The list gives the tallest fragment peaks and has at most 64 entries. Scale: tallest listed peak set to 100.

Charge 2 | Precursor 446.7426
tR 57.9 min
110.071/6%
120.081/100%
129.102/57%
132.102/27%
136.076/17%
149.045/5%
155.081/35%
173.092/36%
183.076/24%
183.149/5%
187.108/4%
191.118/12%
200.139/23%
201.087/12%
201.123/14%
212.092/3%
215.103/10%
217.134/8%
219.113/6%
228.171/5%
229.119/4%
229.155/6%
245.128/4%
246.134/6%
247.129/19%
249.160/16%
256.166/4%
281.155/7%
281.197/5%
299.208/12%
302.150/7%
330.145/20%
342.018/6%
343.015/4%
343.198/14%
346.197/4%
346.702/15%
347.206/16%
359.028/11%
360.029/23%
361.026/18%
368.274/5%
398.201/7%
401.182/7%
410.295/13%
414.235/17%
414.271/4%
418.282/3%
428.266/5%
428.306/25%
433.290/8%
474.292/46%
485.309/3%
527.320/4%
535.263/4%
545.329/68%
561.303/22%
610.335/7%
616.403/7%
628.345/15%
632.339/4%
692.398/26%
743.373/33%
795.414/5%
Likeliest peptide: EAFAKVDL
Chance of being right: 99%
Competing matches: none
PTMs: none
Calculated mass: 891.4702 Da
Error: +0.5 ppm
Intensity explained: 60%
Protein match: Plastin-3 (PLS3, P13797)
Precursor neutral mass: 891.471 Da
Order taken from the database: E1-A2
Peak annotations: [(120.08, "immonium F"), (545.33, "y5"), (474.29, "y4"), (173.09, "a2"), (743.37, "b7-H2O"), (132.10, "y1"), (692.40, "y6"), (183.08, "b2-H2O"), (200.14, "internal-AK"), (330.15, "b3-H2O"), (247.13, "y2"), (414.24, "internal-AKVD"), (347.21, "internal-FAK"), (628.35, "b6-H2O"), (346.70, "y6++"), (343.20, "internal-KVD"), (191.12, "internal-AF-CO"), (299.21, "internal-AKV"), (201.09, "b2"), (215.10, "internal-VD"), (401.18, "b4-H2O"), (219.11, "internal-AF"), (228.17, "internal-KV"), (527.32, "y5-H2O"), (229.12, "y2-H2O"), (187.11, "internal-VD-CO"), (346.20, "y3")]

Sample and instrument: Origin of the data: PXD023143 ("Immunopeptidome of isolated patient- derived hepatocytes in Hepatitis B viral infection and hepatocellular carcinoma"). Organism of origin: Homo sapiens. Recorded for this sample: extract: HLA-I bound peptides (immunoprecipitation). There was no protease digestion in this experiment. Precursors were fragmented using HCD; instrument: Orbitrap Fusion Lumos.